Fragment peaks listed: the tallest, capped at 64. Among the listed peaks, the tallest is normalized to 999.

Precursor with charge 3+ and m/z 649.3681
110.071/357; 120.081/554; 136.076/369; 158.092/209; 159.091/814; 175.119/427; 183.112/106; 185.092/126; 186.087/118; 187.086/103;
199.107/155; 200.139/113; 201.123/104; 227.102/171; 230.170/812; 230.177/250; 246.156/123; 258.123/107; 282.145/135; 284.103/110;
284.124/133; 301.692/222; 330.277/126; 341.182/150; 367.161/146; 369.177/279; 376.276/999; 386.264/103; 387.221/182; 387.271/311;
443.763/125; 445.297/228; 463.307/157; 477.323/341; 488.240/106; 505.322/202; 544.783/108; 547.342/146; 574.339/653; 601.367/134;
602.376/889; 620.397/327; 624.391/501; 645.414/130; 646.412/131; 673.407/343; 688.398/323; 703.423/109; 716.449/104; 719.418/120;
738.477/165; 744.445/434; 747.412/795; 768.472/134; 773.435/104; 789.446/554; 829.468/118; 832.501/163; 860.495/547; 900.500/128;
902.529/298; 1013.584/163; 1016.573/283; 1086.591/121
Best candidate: SK(tmt)EVAWNLTSVDLVR, 0.99
Formula: C84[13C]4H145N22[15N]O26 | Precursor mass error: -0.6 ppm | Matched intensity: 35% | Cleavages seen: 11 of 14 | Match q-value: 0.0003
Annotated peaks: 175.119 y(1) | 387.271 y(3) | 601.367 y(5) | 688.398 y(6) | 789.446 y(7) | 902.529 y(8) | 1016.573 y(9) | 445.297 b(2) | 574.339 b(3) | 673.407 b(4) | 744.445 b(5) | 158.092 y(1)-NH3 | 645.414 a(4) | 716.449 a(5) | 159.091 immonium W | 230.170 cleaved tag

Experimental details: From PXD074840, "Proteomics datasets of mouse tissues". Organism(s): Mus musculus. Recorded for this sample: strain: C57BL/6N; sex: male and female mixed in TMT set. The protease used was trypsin. Instrument: Orbitrap Exploris 240, HCD.